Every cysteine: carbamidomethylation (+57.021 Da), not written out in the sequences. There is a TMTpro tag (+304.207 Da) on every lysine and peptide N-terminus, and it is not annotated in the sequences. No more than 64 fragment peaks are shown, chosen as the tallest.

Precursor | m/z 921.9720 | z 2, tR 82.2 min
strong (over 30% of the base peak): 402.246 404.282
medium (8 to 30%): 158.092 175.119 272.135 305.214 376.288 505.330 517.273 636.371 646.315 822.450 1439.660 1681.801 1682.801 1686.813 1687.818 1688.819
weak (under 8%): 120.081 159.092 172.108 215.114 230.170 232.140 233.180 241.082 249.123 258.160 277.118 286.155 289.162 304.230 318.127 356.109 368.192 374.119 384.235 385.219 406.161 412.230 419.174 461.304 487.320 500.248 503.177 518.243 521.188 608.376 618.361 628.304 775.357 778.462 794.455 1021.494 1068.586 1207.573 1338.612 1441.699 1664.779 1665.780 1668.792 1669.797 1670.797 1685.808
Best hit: VTMWVFEEDIGGR, confident
Chemical formula: C77[13C]7H128N18[15N]2O24S
Monoisotopic mass: 1841.9307 Da
Share of listed intensity explained: 78%
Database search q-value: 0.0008
Source protein: Glycerol-3-phosphate dehydrogenase [NAD(+)], cytoplasmic (Gpd1, O35077)
Location: 36-48
Species: Rattus norvegicus
Neutral mass: 1841.929 Da
Residues whose order the peaks leave open: V5-F6
Interpreted peaks: 120.081 immonium F, 158.092 y1-NH3+, 159.092 immonium W, 175.119 y1+, 215.114 y2-NH3+, 232.140 y2+, 249.123 internal-FE-CO, 258.160 internal-WV-CO, 272.135 y3-NH3+, 277.118 internal-FE, 286.155 internal-WV, 289.162 y3+, 305.214 cleaved tag, 318.127 internal-MW, 356.109 internal-EED-H2O, 374.119 internal-EED, 376.288 a1+, 384.235 y4-H2O+, 385.219 y4-NH3+, 402.246 y4+, 404.282 b1+, 406.161 internal-FEE, 419.174 internal-TMW, 487.320 b2-H2O+, 500.248 y5-NH3+, 505.330 b2+, 517.273 y5+, 518.243 internal-TMWV, 521.188 internal-FEED, 608.376 a3+, 618.361 b3-H2O+, 628.304 y6-H2O+, 636.371 b3+, 646.315 y6+, 775.357 y7+, 794.455 a4+, 822.450 b4+, 1021.494 y9+, 1068.586 b6+, 1207.573 y10+, 1338.612 y11+, 1439.660 y12+, 1441.699 b9+

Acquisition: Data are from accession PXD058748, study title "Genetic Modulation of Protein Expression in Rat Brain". The biological material was derived from Rattus norvegicus. Proteins were digested with trypsin. Spectra from Orbitrap Fusion, fragmentation method HCD.